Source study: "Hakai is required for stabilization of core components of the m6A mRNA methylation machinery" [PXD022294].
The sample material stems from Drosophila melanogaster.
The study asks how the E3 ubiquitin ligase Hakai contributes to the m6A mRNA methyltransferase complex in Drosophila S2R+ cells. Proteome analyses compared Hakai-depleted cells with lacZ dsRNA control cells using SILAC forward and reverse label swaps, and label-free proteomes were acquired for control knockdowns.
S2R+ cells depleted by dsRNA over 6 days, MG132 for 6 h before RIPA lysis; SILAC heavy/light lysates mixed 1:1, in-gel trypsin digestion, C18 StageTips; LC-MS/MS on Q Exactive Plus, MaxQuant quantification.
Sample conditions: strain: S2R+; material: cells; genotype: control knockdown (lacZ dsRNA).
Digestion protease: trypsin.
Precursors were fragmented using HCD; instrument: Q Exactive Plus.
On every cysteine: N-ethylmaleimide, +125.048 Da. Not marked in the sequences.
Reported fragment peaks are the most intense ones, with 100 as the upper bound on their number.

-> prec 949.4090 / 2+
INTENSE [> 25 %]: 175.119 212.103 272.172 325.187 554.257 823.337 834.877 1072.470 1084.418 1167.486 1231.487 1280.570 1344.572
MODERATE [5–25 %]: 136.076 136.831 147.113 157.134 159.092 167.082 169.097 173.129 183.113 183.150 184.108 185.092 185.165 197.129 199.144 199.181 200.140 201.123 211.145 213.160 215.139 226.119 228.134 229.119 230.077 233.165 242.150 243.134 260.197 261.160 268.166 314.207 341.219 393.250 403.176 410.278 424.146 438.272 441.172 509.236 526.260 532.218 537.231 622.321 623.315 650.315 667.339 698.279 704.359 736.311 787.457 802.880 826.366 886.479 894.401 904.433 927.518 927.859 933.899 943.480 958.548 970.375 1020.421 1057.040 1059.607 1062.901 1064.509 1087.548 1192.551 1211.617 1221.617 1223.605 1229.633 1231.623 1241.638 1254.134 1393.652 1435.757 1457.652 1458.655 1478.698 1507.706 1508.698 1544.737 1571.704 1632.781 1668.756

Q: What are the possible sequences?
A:
* DNPNLLFNM[Oxidation]SGFECR: 90%

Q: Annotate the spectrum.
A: 175.119 y1, 403.176 y2, 532.218 y3, 736.311 y5, 823.337 y6, 970.375 y7, 1084.418 y8, 1231.487 y9, 1344.572 y10, 1457.652 y11, 1571.704 y12, 1668.756 y13, 834.877 y13 2+, 230.077 b2, 441.172 b4, 554.257 b5, 667.339 b6, 1020.421 y8-CH4SO, 1167.486 y9-CH4SO, 1280.570 y10-CH4SO, 1393.652 y11-CH4SO, 1507.706 y12-CH4SO, 802.880 y13-CH4SO 2+, 826.366 y13-NH3 2+, 424.146 b4-NH3, 537.231 b5-NH3, 650.315 b6-NH3, 526.260 a5, 325.187 int(PNL), 341.219 int(NLL), 438.272 int(PNLL), 1458.655 y11 iso1, 1508.698 y12-CH4SO iso1

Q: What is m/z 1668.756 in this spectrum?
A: m/z 1668.756, ion y13, the last 13 residues (PNLLFNMSGFECR), charge 1+.

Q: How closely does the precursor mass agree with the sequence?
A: Compared with the calculated m/z (949.4140), the error amounts to -5.3 ppm.

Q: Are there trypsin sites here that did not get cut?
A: There are none.

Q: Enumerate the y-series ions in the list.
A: y1, y2, y3, y5, y6, y7, y8, y9, y10, y11, y12 and y13.